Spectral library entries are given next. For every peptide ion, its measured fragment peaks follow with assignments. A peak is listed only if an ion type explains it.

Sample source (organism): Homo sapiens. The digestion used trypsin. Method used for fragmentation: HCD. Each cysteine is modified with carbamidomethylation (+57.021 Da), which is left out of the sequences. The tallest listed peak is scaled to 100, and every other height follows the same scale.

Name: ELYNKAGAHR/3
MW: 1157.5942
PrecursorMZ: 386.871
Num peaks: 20
110.072 5 Imm-H
129.066 9 internal-AG
136.076 100 Imm-Y
156.592 7 y2++
175.119 43 y1+
215.139 34 a2+
243.144 9 internal-NK
278.114 8 internal-YN
306.164 9 y8+++
311.674 6 y6-NH3++
312.177 25 y2+
320.187 25 y6++
368.694 10 y7-NH3++
377.211 26 y7++
383.213 8 y3+
440.236 87 y4+
450.226 20 y8-NH3++
458.741 25 y8++
511.273 91 y5+
639.360 17 y6+
Confidence in the match: very strong, 99%